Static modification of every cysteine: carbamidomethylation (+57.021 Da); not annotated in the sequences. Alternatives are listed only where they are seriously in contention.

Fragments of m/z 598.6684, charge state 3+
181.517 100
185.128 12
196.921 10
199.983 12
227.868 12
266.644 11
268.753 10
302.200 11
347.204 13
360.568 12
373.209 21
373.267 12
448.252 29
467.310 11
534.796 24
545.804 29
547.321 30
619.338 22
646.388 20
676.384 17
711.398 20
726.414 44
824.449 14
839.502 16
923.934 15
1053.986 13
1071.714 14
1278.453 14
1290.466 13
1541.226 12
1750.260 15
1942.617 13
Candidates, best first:
1. RLDLLDLHNFLAPEK | 90%
PTMs: none; Elemental formula: C82H132N22O23; Matched intensity: 31%; From protein: Uncharacterized protein (CHLRE_06g301100v5, A8INP6)
Peak labels: 373.209 y3 | 534.796 y9^2 | 726.414 b6 | 839.502 b7 | 545.804 b9^2 | 619.338 b10^2 | 711.398 b12^2 | 824.449 b14^2

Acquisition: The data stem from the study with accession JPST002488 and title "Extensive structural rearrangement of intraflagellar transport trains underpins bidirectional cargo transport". The sample derives from Chlamydomonas reinhardtii. The study determines the structure of retrograde intraflagellar transport trains in Chlamydomonas cilia using cryo-electron tomography and in situ cross-linking mass spectrometry. Cilia from a temperature-sensitive dynein-2 mutant, shifted to the restrictive temperature to enrich retrograde trains, were cross-linked with DSSO during deciliation. Size-exclusion fractions of the digest were analysed by LC-MS in two independent preparations. Sample details: strain: CC-4422 (dhc1b-3, mt+); genotype: dhc1b-3 temperature-sensitive dynein-2 heavy chain mutant; material: cilia; treatment: 34 °C for 10 hours, in situ DSSO cross-linking; medium: Tris-acetate-phosphate (TAP); extract: DSSO cross-linked peptides, size exclusion chromatography fraction; fraction: SEC C4. Protease for the digest: trypsin. Measured on Orbitrap Eclipse.